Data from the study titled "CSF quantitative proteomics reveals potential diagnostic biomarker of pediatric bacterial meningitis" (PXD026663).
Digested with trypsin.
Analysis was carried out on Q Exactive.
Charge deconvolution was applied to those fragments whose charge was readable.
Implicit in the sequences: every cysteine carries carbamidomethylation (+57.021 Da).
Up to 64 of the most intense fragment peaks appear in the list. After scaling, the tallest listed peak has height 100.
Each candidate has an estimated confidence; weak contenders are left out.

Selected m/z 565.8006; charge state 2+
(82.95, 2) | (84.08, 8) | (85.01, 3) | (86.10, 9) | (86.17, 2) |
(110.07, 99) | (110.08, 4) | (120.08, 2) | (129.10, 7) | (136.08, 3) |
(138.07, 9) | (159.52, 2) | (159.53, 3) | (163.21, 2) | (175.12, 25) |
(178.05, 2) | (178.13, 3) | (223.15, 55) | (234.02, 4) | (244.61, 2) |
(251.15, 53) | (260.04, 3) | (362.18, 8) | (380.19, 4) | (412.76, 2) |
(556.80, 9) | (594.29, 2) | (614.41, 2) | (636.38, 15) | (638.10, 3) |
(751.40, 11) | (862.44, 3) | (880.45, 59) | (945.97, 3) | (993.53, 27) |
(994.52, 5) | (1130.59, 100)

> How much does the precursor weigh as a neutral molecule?
1129.587 Da, found by subtracting 1.00728 from the m/z and multiplying the difference by 2.

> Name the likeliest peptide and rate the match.
#1 HLEDVFSKR - 99%

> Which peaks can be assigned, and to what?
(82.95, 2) [n/a] | (84.08, 8) [immonium K-NH3] | (85.01, 3) [n/a] | (86.10, 9) [immonium L/I] | (86.17, 2) [n/a] |
(110.07, 99) [immonium H] | (110.08, 4) [n/a] | (120.08, 2) [immonium F] | (129.10, 7) [n/a] | (136.08, 3) [n/a] |
(138.07, 9) [n/a] | (159.52, 2) [n/a] | (159.53, 3) [n/a] | (163.21, 2) [n/a] | (175.12, 25) [y1] |
(178.05, 2) [n/a] | (178.13, 3) [n/a] | (223.15, 55) [a2] | (234.02, 4) [n/a] | (244.61, 2) [n/a] |
(251.15, 53) [b2] | (260.04, 3) [n/a] | (362.18, 8) [b3-H2O] | (380.19, 4) [b3] | (412.76, 2) [n/a] |
(556.80, 9) [parent-H2O²⁺] | (594.29, 2) [b5] | (614.41, 2) [n/a] | (636.38, 15) [y5] | (638.10, 3) [n/a] |
(751.40, 11) [y6] | (862.44, 3) [y7-H2O] | (880.45, 59) [y7] | (945.97, 3) [n/a] | (993.53, 27) [y8] |
(994.52, 5) [n/a] | (1130.59, 100) [parent]

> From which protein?
Beta-Ala-His dipeptidase (CNDP1, Q96KN2), residues 393 to 401.

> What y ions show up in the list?
y1, y5, y6, y7 and y8.